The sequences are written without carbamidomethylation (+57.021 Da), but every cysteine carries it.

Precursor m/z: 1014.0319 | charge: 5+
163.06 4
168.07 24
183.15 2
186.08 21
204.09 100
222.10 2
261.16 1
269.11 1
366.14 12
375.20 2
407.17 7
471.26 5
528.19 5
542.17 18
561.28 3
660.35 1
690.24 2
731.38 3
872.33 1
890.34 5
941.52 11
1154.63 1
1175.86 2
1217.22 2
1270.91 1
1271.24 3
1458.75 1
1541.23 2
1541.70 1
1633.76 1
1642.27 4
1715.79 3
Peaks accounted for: 168.07 is HexNAc-2H2O; 186.08 is HexNAc-H2O; 204.09 is HexNAc; 261.16 is y3; 269.11 is b2; 366.14 is HexHexNAc; 375.20 is y4; 471.26 is y9++; 528.19 is Hex2HexNAc; 561.28 is y5; 660.35 is y6; 731.38 is y7; 872.33 is b7-H2O; 890.34 is b7; 941.52 is y9; 1154.63 is y11; 1270.91 is Y4+++; 1271.24 is Y4+++ isotope; 1642.27 is Y1++
Proposed peptide: MHYDQSQPPYYNVTAMNVPIAVWNGGK plus an N-glycan near 1986 Da; its composition is open
Posterior probability: 90%
Neutral mass: 5065.123 Da

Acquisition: enzyme=trypsin. Fragmented by HCD.